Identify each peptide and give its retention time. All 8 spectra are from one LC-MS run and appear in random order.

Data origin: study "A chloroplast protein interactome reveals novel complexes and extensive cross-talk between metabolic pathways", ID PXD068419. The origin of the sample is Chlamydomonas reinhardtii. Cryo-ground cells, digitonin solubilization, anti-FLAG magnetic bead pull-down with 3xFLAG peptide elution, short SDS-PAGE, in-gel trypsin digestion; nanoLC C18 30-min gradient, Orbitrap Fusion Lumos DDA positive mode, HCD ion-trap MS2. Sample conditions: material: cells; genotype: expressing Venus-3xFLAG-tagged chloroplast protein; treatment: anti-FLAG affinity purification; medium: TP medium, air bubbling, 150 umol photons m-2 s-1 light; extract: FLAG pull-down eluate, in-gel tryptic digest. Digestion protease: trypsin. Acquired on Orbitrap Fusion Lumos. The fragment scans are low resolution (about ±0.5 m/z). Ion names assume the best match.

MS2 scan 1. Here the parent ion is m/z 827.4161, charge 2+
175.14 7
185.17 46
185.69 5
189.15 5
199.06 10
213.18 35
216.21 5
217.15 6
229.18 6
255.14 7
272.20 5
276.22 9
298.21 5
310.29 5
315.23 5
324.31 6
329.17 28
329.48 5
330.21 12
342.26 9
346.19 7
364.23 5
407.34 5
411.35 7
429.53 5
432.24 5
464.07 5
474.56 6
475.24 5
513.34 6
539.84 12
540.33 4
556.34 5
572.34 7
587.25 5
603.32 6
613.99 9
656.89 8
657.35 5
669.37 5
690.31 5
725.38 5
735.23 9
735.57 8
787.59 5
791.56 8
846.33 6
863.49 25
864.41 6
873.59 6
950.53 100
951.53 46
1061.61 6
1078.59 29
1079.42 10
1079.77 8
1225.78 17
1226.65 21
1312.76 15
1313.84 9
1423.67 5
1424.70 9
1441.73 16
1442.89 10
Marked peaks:
175.14: y1
272.20: y2
329.17: y3
572.34: y5
735.23: y6
863.49: y7
432.24: y7 2+
950.53: y8
1078.59: y9
539.84: y9 2+
1225.78: y10
1312.76: y11
656.89: y11 2+
1441.73: y12
213.18: b2
342.26: b3
791.56: b7
255.14: y2-NH3
846.33: y7-NH3
1061.61: y9-NH3
1423.67: y12-H2O
1424.70: y12-NH3
324.31: b3-H2O
411.35: b4-H2O
185.17: a2
864.41: y7 M+1
951.53: y8 M+1
1079.42: y9 M+1
1313.84: y11 M+1
1442.89: y12 M+1
Proposed sequence: LVESFKSQYNEGPR
Probability correct: 99%
Elution time: 24.4 minutes

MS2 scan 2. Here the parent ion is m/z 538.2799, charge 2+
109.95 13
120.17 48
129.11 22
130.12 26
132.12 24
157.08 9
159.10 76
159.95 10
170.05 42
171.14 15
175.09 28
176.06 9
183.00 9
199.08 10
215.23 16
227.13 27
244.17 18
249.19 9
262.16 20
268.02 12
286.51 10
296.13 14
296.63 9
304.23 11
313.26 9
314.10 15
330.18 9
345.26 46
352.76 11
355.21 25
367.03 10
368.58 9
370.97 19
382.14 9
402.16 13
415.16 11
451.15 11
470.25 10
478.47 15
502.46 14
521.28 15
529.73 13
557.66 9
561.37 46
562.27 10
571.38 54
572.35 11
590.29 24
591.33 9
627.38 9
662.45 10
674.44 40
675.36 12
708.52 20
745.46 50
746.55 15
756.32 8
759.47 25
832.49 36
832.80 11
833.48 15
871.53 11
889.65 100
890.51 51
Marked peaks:
175.09: y1
345.26: y3
561.37: y5
674.44: y6
745.46: y7
832.49: y8
889.65: y9
244.17: b2
402.16: b4
871.53: y9-H2O
313.26: b3-H2O
562.27: y5 M+1
675.36: y6 M+1
746.55: y7 M+1
890.51: y9 M+1
Proposed sequence: WGSALTDAVR
Probability correct: 99%
Elution time: 27.2 minutes

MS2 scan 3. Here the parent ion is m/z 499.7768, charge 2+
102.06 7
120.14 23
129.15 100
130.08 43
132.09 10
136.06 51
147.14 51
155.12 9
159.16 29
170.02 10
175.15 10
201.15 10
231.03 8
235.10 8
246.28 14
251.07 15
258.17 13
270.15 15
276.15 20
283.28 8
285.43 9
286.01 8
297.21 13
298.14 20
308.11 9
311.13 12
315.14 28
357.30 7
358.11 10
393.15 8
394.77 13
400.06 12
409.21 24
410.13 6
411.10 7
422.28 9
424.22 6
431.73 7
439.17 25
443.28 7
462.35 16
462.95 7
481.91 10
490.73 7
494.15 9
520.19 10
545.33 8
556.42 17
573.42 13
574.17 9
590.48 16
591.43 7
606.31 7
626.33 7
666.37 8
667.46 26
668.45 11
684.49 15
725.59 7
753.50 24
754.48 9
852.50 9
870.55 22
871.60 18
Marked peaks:
147.14: y1
246.28: y2
409.21: y3
556.42: y4
684.49: y5
870.55: y6
315.14: b2
443.28: b3
590.48: b4
753.50: b5
852.50: b6
129.15: y1-H2O
666.37: y5-H2O
667.46: y5-NH3
297.21: b2-H2O
573.42: b4-NH3
120.14: F immonium
136.06: Y immonium
159.16: W immonium
410.13: y3 M+1
591.43: b4 M+1
668.45: y5-NH3 M+1
754.48: b5 M+1
Proposed sequence: KWQFYVK
Probability correct: 99%
Elution time: 26.6 minutes

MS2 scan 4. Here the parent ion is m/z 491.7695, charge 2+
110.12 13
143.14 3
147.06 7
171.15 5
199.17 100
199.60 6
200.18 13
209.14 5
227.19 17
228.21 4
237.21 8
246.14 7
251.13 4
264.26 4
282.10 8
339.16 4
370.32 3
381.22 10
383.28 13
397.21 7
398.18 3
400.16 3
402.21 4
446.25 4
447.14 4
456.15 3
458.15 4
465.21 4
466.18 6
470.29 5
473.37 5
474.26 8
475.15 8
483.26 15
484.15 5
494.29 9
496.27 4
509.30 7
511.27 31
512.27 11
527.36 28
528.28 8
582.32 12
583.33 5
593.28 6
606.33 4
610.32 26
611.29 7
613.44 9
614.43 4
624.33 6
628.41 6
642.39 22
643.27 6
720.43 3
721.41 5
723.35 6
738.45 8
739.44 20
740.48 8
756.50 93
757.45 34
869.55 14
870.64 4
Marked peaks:
147.06: y1
246.14: y2
383.28: y3
470.29: y4
527.36: y5
264.26: y5 2+
642.39: y6
756.50: y7
869.55: y8
227.19: b2
509.30: y5-H2O
624.33: y6-H2O
738.45: y7-H2O
739.44: y7-NH3
209.14: b2-H2O
496.27: b5-NH3
582.32: b6-H2O
720.43: b7-NH3
199.17: a2
110.12: H immonium
528.28: y5 M+1
643.27: y6 M+1
740.48: y7-NH3 M+1
757.45: y7 M+1
870.64: y8 M+1
Proposed sequence: LINDGSHVK
Probability correct: 99%
Elution time: 22.0 minutes

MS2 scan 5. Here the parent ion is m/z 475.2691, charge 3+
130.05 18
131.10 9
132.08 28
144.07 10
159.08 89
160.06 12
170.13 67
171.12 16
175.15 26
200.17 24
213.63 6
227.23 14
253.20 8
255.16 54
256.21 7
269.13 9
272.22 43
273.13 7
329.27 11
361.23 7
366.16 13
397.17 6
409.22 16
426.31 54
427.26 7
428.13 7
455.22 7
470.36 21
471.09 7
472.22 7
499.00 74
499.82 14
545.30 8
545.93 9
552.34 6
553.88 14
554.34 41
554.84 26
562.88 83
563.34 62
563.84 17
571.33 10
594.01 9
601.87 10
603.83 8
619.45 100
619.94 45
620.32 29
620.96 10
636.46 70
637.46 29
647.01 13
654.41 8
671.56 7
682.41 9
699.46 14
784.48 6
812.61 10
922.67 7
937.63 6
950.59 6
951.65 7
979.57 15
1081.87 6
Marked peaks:
175.15: y1
329.27: y3
426.31: y4
213.63: y4 2+
636.46: y6
397.17: y7 2+
470.36: y8 2+
499.00: y9 2+
562.88: y10 2+
619.45: y11 2+
409.22: y4-NH3
922.67: y8-NH3
979.57: y9-NH3
272.22: a2
159.08: W immonium
427.26: y4 M+1
637.46: y6 M+1
Proposed sequence: WLQGFRPLPPGR
Probability correct: 99%
Elution time: 28.4 minutes

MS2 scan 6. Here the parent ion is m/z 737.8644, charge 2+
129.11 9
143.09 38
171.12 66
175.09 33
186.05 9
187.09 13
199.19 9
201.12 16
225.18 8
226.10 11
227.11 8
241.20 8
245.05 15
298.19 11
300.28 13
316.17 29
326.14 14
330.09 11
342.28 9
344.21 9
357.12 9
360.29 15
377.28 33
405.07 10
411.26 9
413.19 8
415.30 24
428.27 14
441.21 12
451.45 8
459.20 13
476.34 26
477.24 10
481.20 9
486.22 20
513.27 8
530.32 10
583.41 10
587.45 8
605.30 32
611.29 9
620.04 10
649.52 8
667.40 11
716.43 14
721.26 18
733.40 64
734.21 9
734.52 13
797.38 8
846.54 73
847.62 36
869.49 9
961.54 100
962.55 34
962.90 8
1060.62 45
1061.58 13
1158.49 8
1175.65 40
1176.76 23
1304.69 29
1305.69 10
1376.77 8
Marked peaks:
175.09: y1
377.28: y3
476.34: y4
605.30: y5
733.40: y6
846.54: y7
961.54: y8
1060.62: y9
1175.65: y10
1304.69: y11
171.12: b2
300.28: b3
415.30: b4
360.29: y3-NH3
587.45: y5-H2O
716.43: y6-NH3
1158.49: y10-NH3
611.29: b6-H2O
143.09: a2
477.24: y4 M+1
734.21: y6 M+1
847.62: y7 M+1
962.55: y8 M+1
1061.58: y9 M+1
1176.76: y10 M+1
1305.69: y11 M+1
Proposed sequence: VAEDVDLQEVAMR
Probability correct: 99%
Elution time: 28.0 minutes

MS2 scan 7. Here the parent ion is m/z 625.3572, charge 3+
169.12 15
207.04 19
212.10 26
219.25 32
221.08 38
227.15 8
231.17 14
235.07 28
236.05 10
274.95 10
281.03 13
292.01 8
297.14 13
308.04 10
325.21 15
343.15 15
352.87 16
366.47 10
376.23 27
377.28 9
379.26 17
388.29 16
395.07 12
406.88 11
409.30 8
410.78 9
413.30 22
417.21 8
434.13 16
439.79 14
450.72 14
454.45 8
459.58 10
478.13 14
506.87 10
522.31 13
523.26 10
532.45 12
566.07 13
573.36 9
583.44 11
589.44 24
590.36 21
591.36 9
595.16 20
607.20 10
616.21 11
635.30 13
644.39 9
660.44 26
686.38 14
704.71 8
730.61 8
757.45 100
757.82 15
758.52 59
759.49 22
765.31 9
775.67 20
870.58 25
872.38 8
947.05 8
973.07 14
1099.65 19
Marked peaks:
377.28: y3
589.44: y5
660.44: y6
757.45: y7
870.58: y8
1099.65: y11
235.07: b2
573.36: b6-H2O
Proposed sequence: YAVVSALAASALPALVMAR
Probability correct: 99%
Elution time: 36.1 minutes

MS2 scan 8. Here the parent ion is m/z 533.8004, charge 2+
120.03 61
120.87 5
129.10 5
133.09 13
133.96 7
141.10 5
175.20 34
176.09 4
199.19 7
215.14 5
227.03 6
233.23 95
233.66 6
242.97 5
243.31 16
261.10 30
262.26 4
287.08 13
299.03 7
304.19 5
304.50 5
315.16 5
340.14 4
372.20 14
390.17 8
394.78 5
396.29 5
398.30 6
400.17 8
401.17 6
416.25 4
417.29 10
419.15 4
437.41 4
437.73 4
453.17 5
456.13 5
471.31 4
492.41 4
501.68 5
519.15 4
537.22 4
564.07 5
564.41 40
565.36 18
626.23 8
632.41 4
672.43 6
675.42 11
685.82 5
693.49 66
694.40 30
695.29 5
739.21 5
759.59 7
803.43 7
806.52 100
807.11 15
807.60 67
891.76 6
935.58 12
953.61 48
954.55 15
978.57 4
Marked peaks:
175.20: y1
304.19: y2
417.29: y3
564.41: y4
693.49: y5
806.52: y6
953.61: y7
261.10: b2
675.42: y5-H2O
935.58: y7-H2O
243.31: b2-H2O
632.41: b5-H2O
233.23: a2
120.03: F immonium
565.36: y4 M+1
694.40: y5 M+1
954.55: y7 M+1
Proposed sequence: IFIEFLER
Probability correct: 99%
Elution time: 32.8 minutes